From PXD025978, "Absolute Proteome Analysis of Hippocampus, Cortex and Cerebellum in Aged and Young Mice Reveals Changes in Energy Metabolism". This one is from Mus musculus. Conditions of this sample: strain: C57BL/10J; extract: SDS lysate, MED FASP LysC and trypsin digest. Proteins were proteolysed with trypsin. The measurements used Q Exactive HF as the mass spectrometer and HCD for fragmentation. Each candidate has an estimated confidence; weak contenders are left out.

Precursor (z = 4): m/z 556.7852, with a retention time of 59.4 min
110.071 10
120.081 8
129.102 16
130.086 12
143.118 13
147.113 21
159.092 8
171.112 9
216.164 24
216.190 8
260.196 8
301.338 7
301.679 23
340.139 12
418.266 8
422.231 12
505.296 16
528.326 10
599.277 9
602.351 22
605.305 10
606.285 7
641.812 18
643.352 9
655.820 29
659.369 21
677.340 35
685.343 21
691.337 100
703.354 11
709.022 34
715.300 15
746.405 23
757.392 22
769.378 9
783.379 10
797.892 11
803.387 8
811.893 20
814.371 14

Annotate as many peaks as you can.
120.081 immonium F, 129.102 y1-H2O, 130.086 y1-NH3, 143.118 a2, 147.113 y1, 171.112 b2, 260.196 y2, 301.679 y6++, 418.266 y4, 422.231 y9++, 505.296 y5, 599.277 b10++, 602.351 y6, 655.820 b11++, 659.369 y7, 685.343 y19+++, 691.337 b12++, 709.022 y20+++, 746.405 y8, 783.379 b14++, 811.893 b15++

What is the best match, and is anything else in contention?
VAFRDCEGRYLAPSGPSGTLK 99%

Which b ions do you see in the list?
b2, b10, b11, b12, b14 and b15.

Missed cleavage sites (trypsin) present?
2, after R4 and R9.